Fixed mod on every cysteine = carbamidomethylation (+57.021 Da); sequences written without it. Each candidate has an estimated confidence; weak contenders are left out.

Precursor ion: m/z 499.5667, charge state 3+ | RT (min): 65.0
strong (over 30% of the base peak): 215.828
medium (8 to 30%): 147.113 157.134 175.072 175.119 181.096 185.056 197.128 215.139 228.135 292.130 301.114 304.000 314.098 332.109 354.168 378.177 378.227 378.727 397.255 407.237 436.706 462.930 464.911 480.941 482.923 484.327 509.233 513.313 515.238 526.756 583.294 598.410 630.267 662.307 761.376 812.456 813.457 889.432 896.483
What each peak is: 147.113 [y1+], 378.177 [y3+], 515.238 [y4+], 662.307 [y5+], 761.376 [y6+], 889.432 [y7+], 526.756 [y8++], 583.294 [y9++], 332.109 [b3+], 436.706 [y7-NH3++], 185.056 [b2-H2O+], 314.098 [b3-H2O+], 175.072 [a2+]
Best match: DSELYQVFHACK
Confidence: 0.99
Modifications: only the fixed ones
Theoretical neutral mass: 1495.6766 Da
Protein match: Dihydropyrimidinase-related protein 5 (DPYSL5, A8E641)
Position in protein: 171-182
Neutral mass: 1495.678 Da
Order not fixed by the main ion series: D1-E3, A10-C11

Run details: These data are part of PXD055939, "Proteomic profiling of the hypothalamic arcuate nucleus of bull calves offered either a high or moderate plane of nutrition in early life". Sample source (organism): Bos taurus. Tissue homogenised with beads, protein extracted and digested with the PreOmics iST kit; peptides in 3% acetonitrile/0.1% formic acid analysed by label-free nanoLC-MS/MS on an M-Class UPLC coupled to a Q Exactive HF-X; MaxQuant/Andromeda search. Recorded for this sample: material: hypothalamic arcuate nucleus. The digestion used trypsin. Dissociation method: HCD.